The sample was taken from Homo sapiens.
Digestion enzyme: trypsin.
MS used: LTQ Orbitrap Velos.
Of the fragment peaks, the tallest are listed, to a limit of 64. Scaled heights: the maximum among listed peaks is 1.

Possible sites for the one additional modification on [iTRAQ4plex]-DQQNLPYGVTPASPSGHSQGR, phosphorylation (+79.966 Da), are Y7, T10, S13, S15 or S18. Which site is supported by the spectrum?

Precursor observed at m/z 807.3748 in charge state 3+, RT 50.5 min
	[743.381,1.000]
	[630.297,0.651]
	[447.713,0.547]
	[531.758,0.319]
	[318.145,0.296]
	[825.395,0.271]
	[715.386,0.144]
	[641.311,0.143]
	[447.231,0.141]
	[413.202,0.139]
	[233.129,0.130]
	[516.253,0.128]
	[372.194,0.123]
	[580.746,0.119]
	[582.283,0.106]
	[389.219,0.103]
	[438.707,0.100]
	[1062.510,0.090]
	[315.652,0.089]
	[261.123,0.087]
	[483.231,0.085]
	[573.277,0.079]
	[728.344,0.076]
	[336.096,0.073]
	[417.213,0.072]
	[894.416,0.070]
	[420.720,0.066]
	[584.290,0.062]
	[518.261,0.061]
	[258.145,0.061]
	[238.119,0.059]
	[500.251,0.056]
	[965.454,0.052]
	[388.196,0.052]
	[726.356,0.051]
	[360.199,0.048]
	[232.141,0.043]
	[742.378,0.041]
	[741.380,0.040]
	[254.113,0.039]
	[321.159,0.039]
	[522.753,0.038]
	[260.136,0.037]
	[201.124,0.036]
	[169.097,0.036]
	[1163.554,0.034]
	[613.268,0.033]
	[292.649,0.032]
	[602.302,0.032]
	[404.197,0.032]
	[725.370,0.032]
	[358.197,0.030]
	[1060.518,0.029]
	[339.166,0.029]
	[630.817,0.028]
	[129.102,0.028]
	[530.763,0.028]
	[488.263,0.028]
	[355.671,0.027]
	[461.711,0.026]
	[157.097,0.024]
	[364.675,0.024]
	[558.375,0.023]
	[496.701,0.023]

There is a fit between y8++ at 413.202, y7 at 728.344 and y8 at 825.395 and S13, and none between y8++ at 413.202, y7 at 728.344 and y8 at 825.395 and S15. Ion(s) y9++ at 496.701 and y11++ at 580.746: match for S13, no match for T10. On the basis of y4 at 447.231, y6 at 641.311 and y8 at 825.395, the site that fits is S13, not S18. The modification is located at S13, i.e. [iTRAQ4plex]-DQQNLPYGVTPAS[Phospho]PSGHSQGR.

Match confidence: very high, 99%
Fragment matches:
ion	m/z
int. GV-CO	129.102
int. GV	157.097
int. PA	169.097
int. VT	201.124
y2	232.141
int. PY-CO	233.129
int. GVT	258.145
b1	260.136
int. PY	261.123
y5++	292.649
int. PYG	318.145
y6++	321.159
int. PAS[Phospho]	336.096
y7-H2O++	355.671
y3	360.199
y7++	364.675
b2	388.196
y8-H2O++	404.197
y8++	413.202
int. PYGV	417.213
y4	447.231
y9-H3PO4++	447.713
y10-H3PO4++	483.231
a3	488.263
y9++	496.701
b3	516.253
int. PYGVT	518.261
y11-H3PO4++	531.758
y11++	580.746
y12-H3PO4++	582.283
y5	584.290
a4	602.302
b4-NH3	613.268
b4	630.297
y6	641.311
a5	715.386
b5-H2O	725.370
b5-NH3	726.356
y7	728.344
b5	743.381
y8	825.395
y9-H3PO4	894.416
y10-H3PO4	965.454
b8	1060.518
y11-H3PO4	1062.510
y12-H3PO4	1163.554